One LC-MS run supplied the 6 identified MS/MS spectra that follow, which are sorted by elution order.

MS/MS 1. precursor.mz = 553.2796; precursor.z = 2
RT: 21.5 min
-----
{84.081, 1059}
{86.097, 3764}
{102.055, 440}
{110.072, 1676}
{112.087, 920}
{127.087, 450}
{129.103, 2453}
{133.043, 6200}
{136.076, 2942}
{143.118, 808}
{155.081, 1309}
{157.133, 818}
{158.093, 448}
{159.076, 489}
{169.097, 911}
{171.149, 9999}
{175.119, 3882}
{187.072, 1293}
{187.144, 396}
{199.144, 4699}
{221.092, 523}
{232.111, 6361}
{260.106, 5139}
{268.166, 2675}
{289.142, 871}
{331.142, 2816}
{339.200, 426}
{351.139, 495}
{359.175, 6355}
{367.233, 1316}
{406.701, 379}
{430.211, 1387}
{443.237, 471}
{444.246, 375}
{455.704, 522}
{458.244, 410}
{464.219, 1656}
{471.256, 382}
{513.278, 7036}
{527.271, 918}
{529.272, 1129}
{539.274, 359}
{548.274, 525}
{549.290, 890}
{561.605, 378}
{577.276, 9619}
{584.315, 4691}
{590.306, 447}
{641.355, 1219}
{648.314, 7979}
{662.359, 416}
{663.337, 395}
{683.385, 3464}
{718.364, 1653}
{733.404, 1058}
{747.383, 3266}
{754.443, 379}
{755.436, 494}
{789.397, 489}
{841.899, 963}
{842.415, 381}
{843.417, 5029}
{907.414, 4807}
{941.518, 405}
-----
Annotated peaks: 175.119 [y_1 +R] | 577.276 [y_5] | 289.142 [y_5++] | 648.314 [y_6 +A] | 747.383 [y_7 +V] | 907.414 [y_8 +C[+57.0215]] | 199.144 [b_2 +VV] | 359.175 [b_3 +C[+57.0215]] | 458.244 [b_4 +V] | 158.093 [y_1-NH3] | 513.278 [y_5-CH4SO] | 584.315 [y_6-CH4SO] | 683.385 [y_7-CH4SO] | 843.417 [y_8-CH4SO] | 171.149 [a_2] | 268.166 [internal VAP] | 331.142 [internal C[+57.0215]VA] | 430.211 [internal VC[+57.0215]VA] | 112.087 [immonium R-NH3] | 133.043 [immonium C(cam)]
Suggested sequence: VVC[+57.0215]VAPGTM[+15.9949]R [secure]
Mods: carbamidomethylation on C3 and oxidation on M9 | From protein: 3-hydroxyacyl-CoA dehydrogenase type II (Short-chain type dehydrogenase/reductase) (FRAAL3518, Q0RJZ9) | Protein positions: 187-196
Probably mixed in: GGTTAGAFGPGGR/2 at m/z 553.27, with 443.237 [y_5] | 590.306 [y_6] | 718.364 [y_8] | 789.397 [y_9]

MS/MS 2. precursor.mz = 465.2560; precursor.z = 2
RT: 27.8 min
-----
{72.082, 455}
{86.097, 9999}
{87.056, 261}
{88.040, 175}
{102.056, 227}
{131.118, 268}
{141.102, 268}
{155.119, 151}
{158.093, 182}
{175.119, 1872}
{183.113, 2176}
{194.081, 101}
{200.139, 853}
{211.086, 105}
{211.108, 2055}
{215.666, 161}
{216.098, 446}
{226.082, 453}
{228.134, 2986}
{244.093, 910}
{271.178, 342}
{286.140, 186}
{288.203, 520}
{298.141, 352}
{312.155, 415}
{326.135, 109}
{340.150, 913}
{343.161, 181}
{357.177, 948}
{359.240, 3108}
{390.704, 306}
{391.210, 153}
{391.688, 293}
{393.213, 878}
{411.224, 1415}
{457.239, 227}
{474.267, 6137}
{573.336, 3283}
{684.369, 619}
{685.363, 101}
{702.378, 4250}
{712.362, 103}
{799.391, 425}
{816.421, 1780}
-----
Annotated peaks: 175.119 [y_1 +R] | 288.203 [y_2 +I] | 359.240 [y_3 +A] | 474.267 [y_4 +D] | 573.336 [y_5 +V] | 702.378 [y_6 +E] | 816.421 [y_7 +N] | 228.134 [b_2 +LN] | 357.177 [b_3 +E] | 158.093 [y_1-NH3] | 271.178 [y_2-NH3] | 457.239 [y_4-NH3] | 684.369 [y_6-H2O] | 799.391 [y_7-NH3] | 211.108 [b_2-NH3] | 340.150 [b_3-NH3] | 200.139 [a_2] | 216.098 [internal NE-CO] | 226.082 [internal NE-H2O] | 244.093 [internal NE] | 286.140 [internal VDA] | 343.161 [internal NEV] | 72.082 [immonium V] | 86.097 [immonium L/I] | 87.056 [immonium N] | 88.040 [immonium D] | 102.056 [immonium E]
Suggested sequence: LNEVDAIR [secure]
Mods: none | From protein: Glutamine synthetase (glnA, Q0RFE4) | Protein positions: 453-460

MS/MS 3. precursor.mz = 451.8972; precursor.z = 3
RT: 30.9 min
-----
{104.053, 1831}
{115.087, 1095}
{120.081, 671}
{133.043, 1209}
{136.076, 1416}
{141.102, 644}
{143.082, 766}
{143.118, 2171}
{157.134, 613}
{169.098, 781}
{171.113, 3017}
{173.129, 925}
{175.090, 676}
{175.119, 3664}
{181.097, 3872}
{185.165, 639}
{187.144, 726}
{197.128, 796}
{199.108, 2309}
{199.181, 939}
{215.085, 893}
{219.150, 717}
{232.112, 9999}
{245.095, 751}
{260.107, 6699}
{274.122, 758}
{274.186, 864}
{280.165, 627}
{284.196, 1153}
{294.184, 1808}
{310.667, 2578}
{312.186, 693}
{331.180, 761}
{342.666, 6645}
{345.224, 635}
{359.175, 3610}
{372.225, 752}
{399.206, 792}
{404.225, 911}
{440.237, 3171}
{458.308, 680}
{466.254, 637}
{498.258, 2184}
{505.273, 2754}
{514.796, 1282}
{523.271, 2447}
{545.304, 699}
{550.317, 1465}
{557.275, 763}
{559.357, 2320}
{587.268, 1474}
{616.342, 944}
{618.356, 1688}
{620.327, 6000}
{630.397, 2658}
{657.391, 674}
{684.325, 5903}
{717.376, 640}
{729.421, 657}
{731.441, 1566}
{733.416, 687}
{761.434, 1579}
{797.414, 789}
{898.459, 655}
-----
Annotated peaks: 175.119 [y_1 +R] | 440.237 [y_4 +GAH] | 587.268 [y_5 +M[+15.9949]] | 684.325 [y_6 +P] | 342.666 [y_6++] | 797.414 [y_7 +L] | 399.206 [y_7++] | 898.459 [y_8 +T] | 498.258 [y_9++ +P] | 260.107 [b_2 +C[+57.0215]V] | 359.175 [b_3 +V] | 557.275 [b_5 +PT] | 523.271 [y_5-CH4SO] | 620.327 [y_6-CH4SO] | 310.667 [y_6-CH4SO++] | 733.416 [y_7-CH4SO] | 133.043 [a_1] | 232.112 [a_2] | 331.180 [a_3] | 181.097 [internal PT-H2O] | 197.128 [internal VP] | 199.108 [internal PT] | 245.095 [internal PM[+15.9949]] | 104.053 [immonium M]
Suggested sequence: C[+57.0215]VVPTLPM[+15.9949]GAHR [secure]
Mods: carbamidomethylation on C1 and oxidation on M8 | From protein: Oxidoreductase (FRAAL2452, Q0RMZ5) | Protein positions: 88-99
Probably mixed in: AVLLTATGR/2 at m/z 451.28, with 171.113 [b_2] | 284.196 [b_3] | 404.225 [y_4] | 505.273 [y_5] | 618.356 [y_6] | 731.441 [y_7]

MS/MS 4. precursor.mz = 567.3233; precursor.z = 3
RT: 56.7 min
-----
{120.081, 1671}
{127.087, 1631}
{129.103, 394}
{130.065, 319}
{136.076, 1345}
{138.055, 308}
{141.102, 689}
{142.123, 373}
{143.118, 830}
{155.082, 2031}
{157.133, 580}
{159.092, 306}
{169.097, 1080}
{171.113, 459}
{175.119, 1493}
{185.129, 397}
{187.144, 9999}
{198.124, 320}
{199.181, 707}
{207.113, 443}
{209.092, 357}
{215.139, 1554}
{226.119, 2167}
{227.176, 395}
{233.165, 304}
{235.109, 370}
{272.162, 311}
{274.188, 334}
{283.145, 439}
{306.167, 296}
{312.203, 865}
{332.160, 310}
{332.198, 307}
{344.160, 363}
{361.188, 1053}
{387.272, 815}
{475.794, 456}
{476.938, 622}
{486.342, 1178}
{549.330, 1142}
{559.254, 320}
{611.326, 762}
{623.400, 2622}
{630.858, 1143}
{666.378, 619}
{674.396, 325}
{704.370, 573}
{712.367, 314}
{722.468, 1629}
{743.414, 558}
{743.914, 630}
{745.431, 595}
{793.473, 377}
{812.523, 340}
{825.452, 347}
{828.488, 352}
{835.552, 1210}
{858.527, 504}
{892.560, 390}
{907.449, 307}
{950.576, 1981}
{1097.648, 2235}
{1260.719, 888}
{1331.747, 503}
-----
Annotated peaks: 175.119 [y_1 +R] | 274.188 [y_2 +V] | 387.272 [y_3 +I] | 486.342 [y_4 +V] | 623.400 [y_5 +H] | 312.203 [y_5++] | 722.468 [y_6 +V] | 835.552 [y_7 +L] | 950.576 [y_8 +D] | 475.794 [y_8++] | 1097.648 [y_9 +F] | 549.330 [y_9++] | 1260.719 [y_10 +Y] | 630.858 [y_10++] | 1331.747 [y_11 +A] | 666.378 [y_11++] | 476.938 [y_12+++ +P] | 743.414 [y_13++ +G] | 215.139 [b_2 +TL] | 272.162 [b_3 +G] | 187.144 [a_2] | 127.087 [internal GP-CO] | 141.102 [internal PA-CO] | 143.118 [internal LG-CO] | 155.082 [internal GP] | 169.097 [internal PA] | 171.113 [internal LG] | 207.113 [internal AY-CO] | 226.119 [internal GPA] | 235.109 [internal AY] | 332.160 [internal PAY] | 120.081 [immonium F] | 136.076 [immonium Y] | 743.914 [y_13++ isotope]
Suggested sequence: TLGPAYFDLVHVIVR [secure]
Mods: none

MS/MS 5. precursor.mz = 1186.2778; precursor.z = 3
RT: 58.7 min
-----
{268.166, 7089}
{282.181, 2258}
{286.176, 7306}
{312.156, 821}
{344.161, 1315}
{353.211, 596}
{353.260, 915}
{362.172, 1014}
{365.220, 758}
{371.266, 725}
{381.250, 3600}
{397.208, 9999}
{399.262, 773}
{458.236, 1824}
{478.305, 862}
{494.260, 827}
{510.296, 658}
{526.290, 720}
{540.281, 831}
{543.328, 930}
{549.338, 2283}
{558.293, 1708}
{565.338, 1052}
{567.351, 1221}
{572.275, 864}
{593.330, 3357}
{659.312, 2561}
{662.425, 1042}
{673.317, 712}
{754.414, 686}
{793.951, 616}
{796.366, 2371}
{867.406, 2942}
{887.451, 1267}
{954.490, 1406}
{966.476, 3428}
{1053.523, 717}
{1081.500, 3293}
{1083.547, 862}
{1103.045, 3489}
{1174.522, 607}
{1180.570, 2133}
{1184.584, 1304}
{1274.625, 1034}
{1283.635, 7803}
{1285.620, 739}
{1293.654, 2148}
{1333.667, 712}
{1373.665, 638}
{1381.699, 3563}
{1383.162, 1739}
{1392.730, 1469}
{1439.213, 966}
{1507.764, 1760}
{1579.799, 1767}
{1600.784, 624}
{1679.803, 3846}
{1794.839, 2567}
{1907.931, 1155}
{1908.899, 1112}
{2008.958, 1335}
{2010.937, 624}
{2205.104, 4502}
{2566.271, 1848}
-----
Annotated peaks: 458.236 [y_4] | 572.275 [y_5 +N] | 659.312 [y_6 +S] | 796.366 [y_7 +H] | 867.406 [y_8 +A] | 966.476 [y_9 +V] | 1081.500 [y_10 +D] | 1180.570 [y_11 +V] | 1293.654 [y_12 +L] | 1392.730 [y_13 +V] | 1507.764 [y_14 +D] | 1679.803 [y_16 +GD] | 1794.839 [y_17 +D] | 1907.931 [y_18 +I] | 2008.958 [y_19 +T] | 2205.104 [y_21 +PV] | 1103.045 [y_21++] | 1184.584 [y_22++ +Y] | 2566.271 [y_24 +PT] | 1283.635 [y_24++] | 1381.699 [y_26++ +PV] | 1439.213 [y_27++ +D] | 1579.799 [y_30++ +PAI] | 286.176 [b_3 +ALT] | 399.262 [b_4 +L] | 567.351 [b_6 +PA] | 344.161 [y_3-NH3] | 1274.625 [y_24-H2O++] | 268.166 [b_3-H2O] | 381.250 [b_4-H2O] | 478.305 [b_5-H2O] | 549.338 [b_6-H2O] | 662.425 [b_7-H2O] | 371.266 [a_4] | 282.181 [internal LPA] | 312.156 [internal DPV] | 362.172 [internal PTY] | 397.208 [internal PAID] | 494.260 [internal PAIDP] | 526.290 [internal PVTID] | 558.293 [internal PVPTY] | 593.330 [internal PAIDPV]
Suggested sequence: ALTLPAIDPVPTYPVTIDGDDVLVDVAHSNPERG [secure]
Mods: none | From protein: Dioxygenase ferredoxin subunit (FRAAL4561, Q0RH31) | Protein positions: 86-119

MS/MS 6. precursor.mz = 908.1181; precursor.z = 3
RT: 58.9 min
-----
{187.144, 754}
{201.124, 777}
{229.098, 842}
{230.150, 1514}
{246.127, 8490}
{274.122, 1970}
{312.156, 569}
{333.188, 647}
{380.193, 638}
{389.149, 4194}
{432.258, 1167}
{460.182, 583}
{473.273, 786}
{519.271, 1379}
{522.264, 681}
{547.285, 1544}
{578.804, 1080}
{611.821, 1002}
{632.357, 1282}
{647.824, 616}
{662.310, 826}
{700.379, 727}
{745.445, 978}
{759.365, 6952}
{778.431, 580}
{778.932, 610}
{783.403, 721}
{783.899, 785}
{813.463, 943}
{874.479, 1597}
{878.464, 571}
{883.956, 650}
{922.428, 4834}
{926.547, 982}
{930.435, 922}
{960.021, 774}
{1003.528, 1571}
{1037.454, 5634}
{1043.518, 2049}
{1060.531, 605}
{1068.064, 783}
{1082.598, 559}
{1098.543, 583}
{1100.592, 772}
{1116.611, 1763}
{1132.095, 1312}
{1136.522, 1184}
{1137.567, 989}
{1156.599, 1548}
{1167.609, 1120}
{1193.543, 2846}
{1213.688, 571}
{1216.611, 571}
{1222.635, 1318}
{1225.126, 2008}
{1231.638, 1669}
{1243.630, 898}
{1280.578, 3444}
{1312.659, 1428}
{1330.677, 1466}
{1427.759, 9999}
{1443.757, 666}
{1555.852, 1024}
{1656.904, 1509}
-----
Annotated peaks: 519.271 [y_4] | 632.357 [y_5 +L] | 745.445 [y_6 +L] | 874.479 [y_7 +E] | 1003.528 [y_8 +E] | 1116.611 [y_9 +I] | 1231.638 [y_10 +D] | 1427.759 [y_12 +PV] | 1555.852 [y_13 +K] | 778.431 [y_13++] | 1656.904 [y_14 +T] | 960.021 [y_16++ +YV] | 1068.064 [y_18++ +TD] | 1132.095 [y_20++ +GA] | 1167.609 [y_21++ +A] | 1225.126 [y_22++ +D] | 274.122 [b_2 +C[+57.0215]L] | 389.149 [b_3 +D] | 460.182 [b_4 +A] | 1216.611 [y_22-NH3++] | 246.127 [a_2] | 201.124 [internal VT] | 230.150 [internal TK] | 312.156 [internal PVD] | 778.932 [y_13++ isotope]
Suggested sequence: C[+57.0215]LDAGATDYVTKPVDIEELLAC[+57.0215]IR [secure]
Mods: carbamidomethylation on C1 and carbamidomethylation on C22 | From protein: Circadian input-output histidine kinase CikA (FRAAL6455, Q0RBV2) | Protein positions: 1307-1330

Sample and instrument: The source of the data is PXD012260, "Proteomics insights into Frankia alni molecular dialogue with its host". Sample organism: Frankia alni ACN14a. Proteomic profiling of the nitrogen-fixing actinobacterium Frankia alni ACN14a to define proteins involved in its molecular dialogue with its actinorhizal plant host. Recorded for this sample: strain: ACN14a. Digested with trypsin. The peptides were measured on Q Exactive.